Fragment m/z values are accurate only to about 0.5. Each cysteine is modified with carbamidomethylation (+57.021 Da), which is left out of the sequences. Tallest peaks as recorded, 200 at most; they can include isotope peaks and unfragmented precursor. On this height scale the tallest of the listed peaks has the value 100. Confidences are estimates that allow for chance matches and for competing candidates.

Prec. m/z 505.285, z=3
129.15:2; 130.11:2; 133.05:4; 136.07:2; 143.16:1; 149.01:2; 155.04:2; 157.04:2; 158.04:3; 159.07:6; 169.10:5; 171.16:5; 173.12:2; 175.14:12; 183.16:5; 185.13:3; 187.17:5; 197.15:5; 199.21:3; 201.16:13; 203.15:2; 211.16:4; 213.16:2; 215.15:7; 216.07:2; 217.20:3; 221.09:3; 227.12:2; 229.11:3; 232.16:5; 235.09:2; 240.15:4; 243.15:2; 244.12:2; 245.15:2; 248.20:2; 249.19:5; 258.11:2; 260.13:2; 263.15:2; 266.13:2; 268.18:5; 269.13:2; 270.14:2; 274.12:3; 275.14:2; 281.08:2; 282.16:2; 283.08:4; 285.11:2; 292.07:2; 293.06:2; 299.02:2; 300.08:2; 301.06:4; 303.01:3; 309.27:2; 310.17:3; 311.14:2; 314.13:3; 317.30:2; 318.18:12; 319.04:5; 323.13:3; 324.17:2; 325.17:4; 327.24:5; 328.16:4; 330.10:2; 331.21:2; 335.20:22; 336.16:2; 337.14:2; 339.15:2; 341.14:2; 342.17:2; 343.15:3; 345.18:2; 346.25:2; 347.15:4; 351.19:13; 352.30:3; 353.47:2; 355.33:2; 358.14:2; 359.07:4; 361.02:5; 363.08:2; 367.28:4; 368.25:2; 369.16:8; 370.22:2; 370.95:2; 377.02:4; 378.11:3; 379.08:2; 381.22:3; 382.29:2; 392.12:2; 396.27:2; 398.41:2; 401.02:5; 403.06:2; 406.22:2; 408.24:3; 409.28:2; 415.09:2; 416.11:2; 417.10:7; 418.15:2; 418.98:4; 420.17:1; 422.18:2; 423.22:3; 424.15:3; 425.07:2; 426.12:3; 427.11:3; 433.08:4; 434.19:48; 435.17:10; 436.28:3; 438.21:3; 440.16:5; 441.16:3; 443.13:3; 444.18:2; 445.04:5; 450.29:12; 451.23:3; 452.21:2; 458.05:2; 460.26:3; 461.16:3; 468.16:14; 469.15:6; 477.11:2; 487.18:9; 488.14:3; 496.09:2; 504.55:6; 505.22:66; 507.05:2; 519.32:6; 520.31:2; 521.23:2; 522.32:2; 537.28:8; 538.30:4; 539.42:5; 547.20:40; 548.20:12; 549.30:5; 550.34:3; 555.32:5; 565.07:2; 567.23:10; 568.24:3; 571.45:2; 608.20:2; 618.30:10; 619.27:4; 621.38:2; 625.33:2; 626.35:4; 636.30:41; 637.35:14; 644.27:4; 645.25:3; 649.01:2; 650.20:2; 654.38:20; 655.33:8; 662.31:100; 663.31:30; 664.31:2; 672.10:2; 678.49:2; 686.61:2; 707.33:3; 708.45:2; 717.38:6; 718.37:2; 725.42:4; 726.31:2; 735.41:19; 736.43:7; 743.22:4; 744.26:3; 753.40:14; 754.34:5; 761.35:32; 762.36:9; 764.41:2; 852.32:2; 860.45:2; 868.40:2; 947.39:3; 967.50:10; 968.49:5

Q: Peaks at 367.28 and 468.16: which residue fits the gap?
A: The peaks are 100.88 apart, matching threonine (T) with residue mass 101.05.

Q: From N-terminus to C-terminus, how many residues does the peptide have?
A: Residues: 14.

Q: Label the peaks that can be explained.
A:
175.14	y1
335.20	y2
434.19	y3
547.20	y4
662.31	y5
761.35	y6
197.15	b2
310.17	b3
367.28	b4
468.16	b5
567.23	b6
654.38	b7
753.40	b8
967.50	b10
318.18	y2-NH3
450.29	b5-H2O
636.30	b7-H2O
735.41	b8-H2O
435.17	y3 13C
451.23	b5-H2O 13C
548.20	y4 13C
568.24	b6 13C
637.35	b7-H2O 13C
655.33	b7 13C
663.31	y5 13C
736.43	b8-H2O 13C
754.34	b8 13C
762.36	y6 13C
968.49	b10 13C

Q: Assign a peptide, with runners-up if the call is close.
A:
1. VPIGTVSVVDLVCR, firm, 98%

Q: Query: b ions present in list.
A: b2, b3, b4, b5, b6, b7, b8 and b10.

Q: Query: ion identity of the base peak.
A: That peak, m/z 662.31, is y5: the last 5 residues (DLVCR), charge 1+.